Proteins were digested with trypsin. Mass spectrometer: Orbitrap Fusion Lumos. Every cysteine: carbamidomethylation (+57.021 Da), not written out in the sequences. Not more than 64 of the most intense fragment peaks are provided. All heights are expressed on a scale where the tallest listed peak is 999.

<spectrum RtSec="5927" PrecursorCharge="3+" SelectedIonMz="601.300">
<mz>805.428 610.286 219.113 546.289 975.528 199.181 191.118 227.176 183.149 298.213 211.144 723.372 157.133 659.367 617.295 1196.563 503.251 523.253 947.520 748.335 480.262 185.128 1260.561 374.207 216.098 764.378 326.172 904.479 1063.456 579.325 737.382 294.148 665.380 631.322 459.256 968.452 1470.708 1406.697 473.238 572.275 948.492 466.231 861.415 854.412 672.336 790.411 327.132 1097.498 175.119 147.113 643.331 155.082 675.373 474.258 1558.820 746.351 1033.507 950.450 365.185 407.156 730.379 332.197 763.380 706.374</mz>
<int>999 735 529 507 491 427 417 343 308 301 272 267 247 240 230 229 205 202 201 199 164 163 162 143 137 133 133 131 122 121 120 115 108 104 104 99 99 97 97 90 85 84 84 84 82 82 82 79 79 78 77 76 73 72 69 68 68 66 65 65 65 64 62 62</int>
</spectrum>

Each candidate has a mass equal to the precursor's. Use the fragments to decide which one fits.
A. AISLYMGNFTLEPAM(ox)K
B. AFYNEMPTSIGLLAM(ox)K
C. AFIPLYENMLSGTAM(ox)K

Which one? C, AFIPLYENMLSGTAM(ox)K. b and y ions that find a matching peak: 5 for A, 4 for B and 15 for C.

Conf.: 99%
Ion assignments:
ion	m/z
y1	147.113
y2	294.148
y3	365.185
y4	466.231
y5	523.253
y6	610.286
y7	723.372
y8	854.412
y9	968.452
y10	1097.498
y11	1260.561
y13	1470.708
b2	219.113
b3	332.197
b8	948.492
y5-CH4SO	459.256
y6-CH4SO	546.289
y8-CH4SO	790.411
y9-H2O	950.450
y11-CH4SO	1196.563
y13-CH4SO	1406.697
a2	191.118
internal PLY	374.207
internal YEN	407.156
internal PLYE	503.251
internal PLYEN	617.295
internal PLYENM	748.335
Apparently also in the isolation window: LIAVPEVFWK/2 at m/z 601.35, with b2 227.176, b3 298.213, y3 480.262, y4 579.325, y6 805.428, y8 975.528